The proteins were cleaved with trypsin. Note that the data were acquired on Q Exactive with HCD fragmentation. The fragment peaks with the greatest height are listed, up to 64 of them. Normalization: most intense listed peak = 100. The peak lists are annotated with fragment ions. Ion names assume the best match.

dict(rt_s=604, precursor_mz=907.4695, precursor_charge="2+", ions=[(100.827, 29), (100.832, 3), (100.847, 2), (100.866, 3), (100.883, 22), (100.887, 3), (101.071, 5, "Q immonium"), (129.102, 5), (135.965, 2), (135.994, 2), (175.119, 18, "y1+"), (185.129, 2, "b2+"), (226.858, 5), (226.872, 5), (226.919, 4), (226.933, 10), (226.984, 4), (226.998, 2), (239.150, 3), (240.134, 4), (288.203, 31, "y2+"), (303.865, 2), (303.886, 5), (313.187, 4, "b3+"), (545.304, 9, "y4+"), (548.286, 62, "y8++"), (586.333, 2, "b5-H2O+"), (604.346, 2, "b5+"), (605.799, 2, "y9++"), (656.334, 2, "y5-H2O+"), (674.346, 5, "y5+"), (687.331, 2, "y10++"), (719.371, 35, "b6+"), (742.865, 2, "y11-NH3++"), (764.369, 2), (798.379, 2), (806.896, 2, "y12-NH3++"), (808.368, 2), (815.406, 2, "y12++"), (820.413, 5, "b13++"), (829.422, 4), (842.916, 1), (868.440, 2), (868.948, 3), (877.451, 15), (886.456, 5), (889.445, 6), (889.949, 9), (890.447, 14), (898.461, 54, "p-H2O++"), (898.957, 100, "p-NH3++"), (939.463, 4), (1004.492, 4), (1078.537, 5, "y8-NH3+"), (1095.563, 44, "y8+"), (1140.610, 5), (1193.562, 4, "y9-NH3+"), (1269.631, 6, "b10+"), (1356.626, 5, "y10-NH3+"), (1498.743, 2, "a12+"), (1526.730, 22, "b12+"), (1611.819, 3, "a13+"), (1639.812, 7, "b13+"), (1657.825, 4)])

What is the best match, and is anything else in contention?
LAQKYDHQREQELR (confidence 0.99)

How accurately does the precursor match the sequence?
Calculation gives m/z 907.4688, hence an error of +0.7 ppm.